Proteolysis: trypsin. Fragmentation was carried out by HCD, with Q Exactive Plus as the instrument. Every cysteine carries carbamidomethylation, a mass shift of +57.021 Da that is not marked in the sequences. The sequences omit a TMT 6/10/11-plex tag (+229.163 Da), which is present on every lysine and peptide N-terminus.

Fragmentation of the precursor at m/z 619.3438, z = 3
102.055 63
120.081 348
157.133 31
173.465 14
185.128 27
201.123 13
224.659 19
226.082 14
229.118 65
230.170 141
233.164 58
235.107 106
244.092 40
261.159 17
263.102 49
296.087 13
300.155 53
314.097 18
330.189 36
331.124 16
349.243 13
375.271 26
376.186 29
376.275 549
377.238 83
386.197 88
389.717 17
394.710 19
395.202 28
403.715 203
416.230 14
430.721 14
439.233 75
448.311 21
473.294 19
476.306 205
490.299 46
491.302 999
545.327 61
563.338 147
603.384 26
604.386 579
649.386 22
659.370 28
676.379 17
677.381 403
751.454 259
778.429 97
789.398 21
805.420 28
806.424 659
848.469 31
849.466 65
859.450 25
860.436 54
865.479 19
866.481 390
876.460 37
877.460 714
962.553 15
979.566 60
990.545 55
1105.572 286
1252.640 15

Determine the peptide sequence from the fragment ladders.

A precursor at m/z 619.3438 with charge 3+ means a neutral mass of 1855.010 Da.

The y ions, taken from the C-terminus, build up from water plus a proton (19.018):
y1 376.275: +357.257 = K(+229.16)
y2 491.302: +115.027 = D
y3 604.386: +113.084 = L/I
y4 751.454: +147.068 = F
y5 866.481: +115.027 = D
y6 979.566: +113.085 = L/I
How far from the last y ion to MH+? 876.45 = a gap of unknown composition

The b ions, taken from the N-terminus, build up from a proton (1.007):
b1 377.238: +376.231 = F with the terminal +229.16
b2 476.306: +99.068 = V
b3 563.338: +87.032 = S
b4 677.381: +114.043 = N
b5 806.424: +129.043 = E
b6 877.460: +71.036 = A
b7 990.545: +113.085 = L/I
b8 1105.572: +115.027 = D
b9 1252.640: +147.068 = F
From the end of the b ladder to the whole peptide (MH+, less water): 585.37 = a gap of unknown composition

The matched sequence, FVSNEAIDFLDK, has a theoretical mass of 1855.013 Da. The ladders do not distinguish L from I.

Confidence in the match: very strong
What each peak is: 376.275 -> y1+, 491.302 -> y2+, 604.386 -> y3+, 751.454 -> y4+, 866.481 -> y5+, 979.566 -> y6+, 377.238 -> b1+, 476.306 -> b2+, 563.338 -> b3+, 677.381 -> b4+, 806.424 -> b5+, 877.460 -> b6+, 990.545 -> b7+, 1105.572 -> b8+, 1252.640 -> b9+, 473.294 -> y2-H2O+, 848.469 -> y5-H2O+, 545.327 -> b3-H2O+, 659.370 -> b4-H2O+, 789.398 -> b5-NH3+, 859.450 -> b6-H2O+, 860.436 -> b6-NH3+, 349.243 -> a1+, 448.311 -> a2+, 649.386 -> a4+, 778.429 -> a5+, 849.466 -> a6+, 962.553 -> a7+, 157.133 -> int(AI-CO), 185.128 -> int(AI), 201.123 -> int(ID-CO), 226.082 -> int(NE-H2O), 229.118 -> int(ID), 233.164 -> int(FL-CO), 235.107 -> int(DF-CO), 244.092 -> int(NE), 261.159 -> int(FL), 263.102 -> int(DF), 300.155 -> int(AID), 331.124 -> int(SNE), 376.186 -> int(IDF), 102.055 -> immonium E, 120.081 -> immonium F, 230.170 -> cleaved tag